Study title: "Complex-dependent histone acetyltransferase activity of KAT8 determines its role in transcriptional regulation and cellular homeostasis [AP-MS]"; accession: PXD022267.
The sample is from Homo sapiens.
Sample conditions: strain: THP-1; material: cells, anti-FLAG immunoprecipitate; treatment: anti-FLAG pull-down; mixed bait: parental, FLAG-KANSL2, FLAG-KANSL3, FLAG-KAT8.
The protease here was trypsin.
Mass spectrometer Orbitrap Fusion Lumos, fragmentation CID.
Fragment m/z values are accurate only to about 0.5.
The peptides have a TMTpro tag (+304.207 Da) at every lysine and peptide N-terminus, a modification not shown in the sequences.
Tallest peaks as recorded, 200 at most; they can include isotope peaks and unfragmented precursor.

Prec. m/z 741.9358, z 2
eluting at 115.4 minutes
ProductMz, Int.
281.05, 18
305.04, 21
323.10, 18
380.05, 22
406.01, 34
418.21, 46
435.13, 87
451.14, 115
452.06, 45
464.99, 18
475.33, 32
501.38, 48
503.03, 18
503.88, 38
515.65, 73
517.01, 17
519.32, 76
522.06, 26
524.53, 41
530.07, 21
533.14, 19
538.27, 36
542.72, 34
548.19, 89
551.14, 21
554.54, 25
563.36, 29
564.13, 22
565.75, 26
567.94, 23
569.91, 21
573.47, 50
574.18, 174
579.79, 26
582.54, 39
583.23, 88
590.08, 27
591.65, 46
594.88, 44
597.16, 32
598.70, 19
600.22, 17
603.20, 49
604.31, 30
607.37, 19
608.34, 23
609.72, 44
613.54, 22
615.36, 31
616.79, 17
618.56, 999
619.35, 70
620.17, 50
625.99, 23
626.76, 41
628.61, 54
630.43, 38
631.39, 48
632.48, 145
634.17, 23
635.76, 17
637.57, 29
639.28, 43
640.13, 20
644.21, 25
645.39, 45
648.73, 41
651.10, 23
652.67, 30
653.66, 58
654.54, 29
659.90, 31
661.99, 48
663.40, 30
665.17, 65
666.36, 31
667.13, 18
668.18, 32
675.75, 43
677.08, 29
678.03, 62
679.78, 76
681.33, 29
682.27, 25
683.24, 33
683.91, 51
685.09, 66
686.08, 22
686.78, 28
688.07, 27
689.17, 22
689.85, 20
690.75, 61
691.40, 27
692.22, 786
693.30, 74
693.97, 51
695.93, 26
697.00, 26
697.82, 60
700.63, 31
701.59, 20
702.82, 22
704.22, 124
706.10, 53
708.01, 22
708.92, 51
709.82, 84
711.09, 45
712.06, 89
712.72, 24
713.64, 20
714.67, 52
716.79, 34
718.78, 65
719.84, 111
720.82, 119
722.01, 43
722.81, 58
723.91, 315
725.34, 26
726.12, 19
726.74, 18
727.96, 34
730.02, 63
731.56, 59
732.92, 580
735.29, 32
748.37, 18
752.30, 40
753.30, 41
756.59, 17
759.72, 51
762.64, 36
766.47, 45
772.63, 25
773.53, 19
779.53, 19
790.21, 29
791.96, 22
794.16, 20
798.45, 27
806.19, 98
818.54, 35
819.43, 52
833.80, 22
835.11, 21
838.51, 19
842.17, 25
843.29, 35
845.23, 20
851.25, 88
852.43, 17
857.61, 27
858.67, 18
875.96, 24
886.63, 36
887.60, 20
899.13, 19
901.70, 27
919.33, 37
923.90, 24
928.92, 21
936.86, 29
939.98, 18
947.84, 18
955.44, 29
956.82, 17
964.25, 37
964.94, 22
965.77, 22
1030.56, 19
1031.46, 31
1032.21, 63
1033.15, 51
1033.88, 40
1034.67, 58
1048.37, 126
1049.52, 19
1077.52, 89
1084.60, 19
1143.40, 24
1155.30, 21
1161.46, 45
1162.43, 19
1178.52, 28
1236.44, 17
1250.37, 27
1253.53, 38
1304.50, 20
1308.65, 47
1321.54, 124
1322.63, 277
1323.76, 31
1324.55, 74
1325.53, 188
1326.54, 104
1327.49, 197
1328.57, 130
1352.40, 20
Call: TLLWTELFR 90%
PTMs: only the fixed ones
Elemental formula: C65[13C]7H112N14[15N]2O17
Calculated mass: 1481.8567 Da
Error: +0.2 ppm
Explained intensity: 11%
Bonds covered: 5 of 8
Protein match: NADH dehydrogenase [ubiquinone] iron-sulfur protein 8, mitochondrial (NDUFS8, O00217)
Taxon: Homo sapiens
Precursor neutral mass: 1481.857 Da
Order not fixed by the main ion series: W4-E6, L7-F8
Fragment ions:
y3	435.13
b2	519.32
b3	632.48
precursor-H2O^2	732.92
y6	851.25
y6 isotope	852.43
b6	1048.37
b6 isotope	1049.52
y8	1077.52
b8	1308.65